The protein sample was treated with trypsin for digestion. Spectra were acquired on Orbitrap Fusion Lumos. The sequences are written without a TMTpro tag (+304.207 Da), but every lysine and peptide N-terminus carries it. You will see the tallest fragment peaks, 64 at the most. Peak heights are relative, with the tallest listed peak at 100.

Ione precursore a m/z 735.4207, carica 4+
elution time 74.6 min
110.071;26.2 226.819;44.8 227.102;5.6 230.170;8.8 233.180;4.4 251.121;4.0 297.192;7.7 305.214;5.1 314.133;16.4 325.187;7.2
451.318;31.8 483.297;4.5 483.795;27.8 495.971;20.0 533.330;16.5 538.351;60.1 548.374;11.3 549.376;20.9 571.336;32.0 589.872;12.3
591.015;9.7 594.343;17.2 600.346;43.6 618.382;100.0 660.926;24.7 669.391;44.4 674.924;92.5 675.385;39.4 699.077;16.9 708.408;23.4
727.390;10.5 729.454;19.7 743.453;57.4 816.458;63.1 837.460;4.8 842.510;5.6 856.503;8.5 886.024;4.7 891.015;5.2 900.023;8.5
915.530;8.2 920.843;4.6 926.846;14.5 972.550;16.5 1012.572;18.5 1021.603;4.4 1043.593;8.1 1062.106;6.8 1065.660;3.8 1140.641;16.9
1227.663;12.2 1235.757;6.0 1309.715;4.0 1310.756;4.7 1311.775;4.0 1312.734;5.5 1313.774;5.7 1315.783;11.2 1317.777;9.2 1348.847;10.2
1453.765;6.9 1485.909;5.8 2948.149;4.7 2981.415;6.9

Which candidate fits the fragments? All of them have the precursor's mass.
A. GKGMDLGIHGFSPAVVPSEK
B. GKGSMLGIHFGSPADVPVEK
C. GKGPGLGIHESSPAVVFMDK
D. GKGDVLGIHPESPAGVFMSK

Option D, GKGDVLGIHPESPAGVFMSK. Matching the b and y ions to the spectrum gives 1 for A, 3 for B, 2 for C and 30 for D.

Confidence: 99%
Fragment annotation: 451.318 = y1, 538.351 = y2, 669.391 = y3, 816.458 = y4, 915.530 = y5, 972.550 = y6, 1043.593 = y7, 1140.641 = y8, 1227.663 = y9, 1453.765 = y11, 727.390 = y11^2, 483.795 = b4^2, 1065.660 = b5, 533.330 = b5^2, 589.872 = b6^2, 1235.757 = b7, 618.382 = b7^2, 1348.847 = b8, 674.924 = b8^2, 1485.909 = b9, 743.453 = b9^2, 495.971 = b9^3, 856.503 = b11^2, 571.336 = b11^3, 900.023 = b12^2, 600.346 = b12^3, 1012.572 = b15^2, 675.385 = b15^3, 1062.106 = b16^2, 708.408 = b16^3, 891.015 = b12-H2O^2, 227.102 = int PE, 314.133 = int PES, 325.187 = int PAGV, 110.071 = H immonium, 305.214 = tag ion